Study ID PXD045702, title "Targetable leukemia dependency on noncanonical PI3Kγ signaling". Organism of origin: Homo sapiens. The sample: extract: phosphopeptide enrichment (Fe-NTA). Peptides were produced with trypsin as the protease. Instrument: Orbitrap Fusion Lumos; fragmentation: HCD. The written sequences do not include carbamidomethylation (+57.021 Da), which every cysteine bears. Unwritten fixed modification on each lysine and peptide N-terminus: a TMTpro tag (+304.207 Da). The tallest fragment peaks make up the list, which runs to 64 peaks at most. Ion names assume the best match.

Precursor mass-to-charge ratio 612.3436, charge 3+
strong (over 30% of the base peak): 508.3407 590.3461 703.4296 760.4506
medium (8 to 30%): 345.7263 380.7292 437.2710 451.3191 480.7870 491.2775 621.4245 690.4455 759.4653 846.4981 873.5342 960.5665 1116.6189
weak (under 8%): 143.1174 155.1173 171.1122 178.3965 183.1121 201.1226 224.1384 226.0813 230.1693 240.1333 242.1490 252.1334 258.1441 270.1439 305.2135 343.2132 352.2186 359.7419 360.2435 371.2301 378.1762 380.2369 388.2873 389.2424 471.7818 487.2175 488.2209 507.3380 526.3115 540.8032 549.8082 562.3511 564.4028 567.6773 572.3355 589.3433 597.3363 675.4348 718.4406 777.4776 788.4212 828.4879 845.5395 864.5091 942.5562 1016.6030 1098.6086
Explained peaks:
- y1 +K, 451.3191
- y2 +G, 508.3407
- y3 +L, 621.4245
- y4 +S[+79.9663], 788.4212
- b2 +GE, 491.2775
- b3 +V, 590.3461
- b4 +L, 703.4296
- b5 +G, 760.4506
- b6 +L, 873.5342
- b7 +S, 960.5665
- y4-H3PO4, 690.4455
- y4-H3PO4²⁺, 345.7263
- y5-H3PO4, 777.4776
- y5-H3PO4²⁺, 389.2424
- y6-H3PO4, 864.5091
- b3-H2O, 572.3355
- b7-H2O, 942.5562
- b9-H3PO4, 1116.6189
- a3, 562.3511
- a4, 675.4348
- a6, 845.5395
- internal-LG-CO, 143.1174
- internal-LG, 171.1122
- internal-LS-H2O, 183.1121
- internal-LS, 201.1226
- internal-GLS-H2O, 240.1333
- internal-GLS, 258.1441
- internal-LGLS, 371.2301
- tag ion, 305.2135
Rank 1: GEVLGLSSS[+79.9663]LGK (prob. 98%)
Modifications: phosphorylation on S9
Theoretical neutral mass: 1834.0098 Da
Mass error: -0.5 ppm
Backbone bonds with an ion: 10 of 11
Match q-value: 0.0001
From protein: BLOC-3 complex member HPS4 (HPS4, Q9NQG7)
Protein positions: 347-358
Taxon: Homo sapiens
Observed mass: 1834.009 Da
Stretches of unproven order: G1-E2